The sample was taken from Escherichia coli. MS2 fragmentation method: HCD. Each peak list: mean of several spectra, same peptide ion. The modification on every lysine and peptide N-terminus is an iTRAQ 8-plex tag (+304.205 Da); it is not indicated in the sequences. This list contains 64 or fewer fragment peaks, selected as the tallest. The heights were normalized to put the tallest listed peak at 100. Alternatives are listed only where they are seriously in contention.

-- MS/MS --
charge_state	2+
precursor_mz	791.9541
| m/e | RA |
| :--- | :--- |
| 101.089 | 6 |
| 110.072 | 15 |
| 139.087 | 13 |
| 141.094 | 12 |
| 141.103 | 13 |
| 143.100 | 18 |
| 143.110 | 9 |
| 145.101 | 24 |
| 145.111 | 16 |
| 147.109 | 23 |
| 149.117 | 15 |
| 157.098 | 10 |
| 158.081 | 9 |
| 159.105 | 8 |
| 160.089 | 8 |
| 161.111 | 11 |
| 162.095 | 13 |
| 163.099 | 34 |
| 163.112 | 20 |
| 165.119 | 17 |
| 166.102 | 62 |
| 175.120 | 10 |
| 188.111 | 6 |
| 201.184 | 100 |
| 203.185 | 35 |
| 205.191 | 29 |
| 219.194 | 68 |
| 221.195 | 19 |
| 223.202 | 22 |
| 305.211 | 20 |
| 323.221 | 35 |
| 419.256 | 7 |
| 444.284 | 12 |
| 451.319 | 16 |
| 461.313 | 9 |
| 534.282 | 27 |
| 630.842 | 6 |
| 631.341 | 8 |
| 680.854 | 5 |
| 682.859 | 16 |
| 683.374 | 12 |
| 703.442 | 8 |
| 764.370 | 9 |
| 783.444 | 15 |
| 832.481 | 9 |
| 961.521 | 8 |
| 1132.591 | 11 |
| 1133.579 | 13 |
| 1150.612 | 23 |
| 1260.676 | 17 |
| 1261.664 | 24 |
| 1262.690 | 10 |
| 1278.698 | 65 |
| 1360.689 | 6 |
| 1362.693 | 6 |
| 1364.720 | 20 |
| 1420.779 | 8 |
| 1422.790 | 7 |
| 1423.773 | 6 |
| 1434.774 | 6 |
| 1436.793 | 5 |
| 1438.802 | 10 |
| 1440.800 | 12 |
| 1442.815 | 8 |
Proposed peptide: RLEEEGNK
Reliability: 90%
Calculated mass: 1581.8936 Da | Matched intensity: 10% | Source protein: Glutamate-pyruvate aminotransferase AlaA (alaA, P0A959) | Location: 27-34 | Residues whose order the peaks leave open: L2-E3, G6-N7
Fragment assignments:
305.211	cleaved tag
451.319	y(1)
461.313	b(1)
703.442	b(3)
783.444	prec-17^2
832.481	b(4)
961.521	b(5)
1132.591	b(7)
1133.579	b(7) isotope